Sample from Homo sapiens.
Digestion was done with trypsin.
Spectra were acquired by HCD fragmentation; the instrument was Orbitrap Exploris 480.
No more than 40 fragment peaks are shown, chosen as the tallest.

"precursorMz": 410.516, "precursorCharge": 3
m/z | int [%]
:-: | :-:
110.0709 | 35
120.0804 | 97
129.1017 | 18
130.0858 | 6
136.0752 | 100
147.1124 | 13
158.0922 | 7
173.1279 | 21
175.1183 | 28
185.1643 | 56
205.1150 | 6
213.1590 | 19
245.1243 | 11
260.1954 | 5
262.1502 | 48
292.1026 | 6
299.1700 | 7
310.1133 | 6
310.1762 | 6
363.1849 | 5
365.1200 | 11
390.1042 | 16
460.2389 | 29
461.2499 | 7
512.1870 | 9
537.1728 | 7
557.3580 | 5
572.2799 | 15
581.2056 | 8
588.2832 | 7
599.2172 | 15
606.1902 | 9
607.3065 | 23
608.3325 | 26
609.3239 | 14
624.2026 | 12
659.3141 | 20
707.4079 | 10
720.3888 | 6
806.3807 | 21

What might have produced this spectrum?
NGDHFSYFSR
Assignment confidence: high
Competing matches: none close

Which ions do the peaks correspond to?
175.1183 → y1+
262.1502 → y2+
205.1150 → y3++
572.2799 → y4+
659.3141 → y5+
806.3807 → y6+
158.0922 → y1-NH3+
245.1243 → y2-NH3+
310.1133 → int(GDH)
110.0709 → imm H
120.0804 → imm F
136.0752 → imm Y